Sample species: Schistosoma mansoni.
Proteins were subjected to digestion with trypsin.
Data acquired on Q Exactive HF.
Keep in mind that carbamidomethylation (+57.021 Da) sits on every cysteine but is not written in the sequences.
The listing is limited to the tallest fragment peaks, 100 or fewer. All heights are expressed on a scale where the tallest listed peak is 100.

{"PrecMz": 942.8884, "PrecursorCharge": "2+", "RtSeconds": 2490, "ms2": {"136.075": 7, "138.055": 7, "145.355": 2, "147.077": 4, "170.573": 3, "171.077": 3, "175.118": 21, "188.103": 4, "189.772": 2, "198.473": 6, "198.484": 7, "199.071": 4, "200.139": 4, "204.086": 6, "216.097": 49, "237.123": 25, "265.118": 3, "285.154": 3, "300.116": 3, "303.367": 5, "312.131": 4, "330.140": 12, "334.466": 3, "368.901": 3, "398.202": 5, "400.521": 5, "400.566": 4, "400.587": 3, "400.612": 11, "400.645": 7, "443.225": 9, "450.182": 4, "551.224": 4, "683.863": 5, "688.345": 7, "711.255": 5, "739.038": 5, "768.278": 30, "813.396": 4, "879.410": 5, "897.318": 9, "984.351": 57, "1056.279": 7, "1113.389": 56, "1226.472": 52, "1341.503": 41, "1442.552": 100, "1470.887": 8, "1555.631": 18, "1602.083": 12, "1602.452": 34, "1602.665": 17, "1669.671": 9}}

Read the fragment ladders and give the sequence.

Precursor at m/z 942.8884 and 2+, hence neutral mass 1883.762 Da.

Stepping through the y ions from the C-terminus, beginning from water plus a proton (19.018):
y1 175.118: +156.100 = R
y ion 551.224: +376.106 = a gap, left open
y ion 711.255: +160.031 = C(+57.02)
y ion 768.278: +57.023 = G
y ion 897.318: +129.040 = E
y ion 984.351: +87.033 = S
y ion 1113.389: +129.038 = E
y ion 1226.472: +113.083 = L/I
y ion 1341.503: +115.031 = D
y ion 1442.552: +101.049 = T
y ion 1555.631: +113.079 = L/I
y ion 1669.671: +114.040 = N
Between the last y ion and the whole peptide (MH+): 215.10 = possibly N + T, or Q + S

b-ion ladder, read starting at the N-terminus, from a single proton (1.007):
b2 216.097: +215.090 = possibly N + T, or Q + S
b3 330.140: +114.043 = N
b4 443.225: +113.085 = L/I

These steps get as far as {215.090}NLTDLESEGC{376.106}R, leaving the gaps open. Each L may be isoleucine.

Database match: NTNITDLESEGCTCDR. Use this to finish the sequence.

The gap of 215.090 is NT, calculated 215.091.
The gap of 376.106 is TC[Carbamidomethyl]D, calculated 376.105.
Its calculated mass is 1883.763 Da, and the precursor gives 1883.762.

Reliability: confident, 99%
Peak labels:
  175.118 y1
  551.224 y4
  711.255 y5
  768.278 y6
  897.318 y7
  984.351 y8
  1113.389 y9
  1226.472 y10
  1341.503 y11
  1442.552 y12
  1555.631 y13
  1669.671 y14
  216.097 b2
  330.140 b3
  443.225 b4
  199.071 b2-NH3
  312.131 b3-H2O
  188.103 a2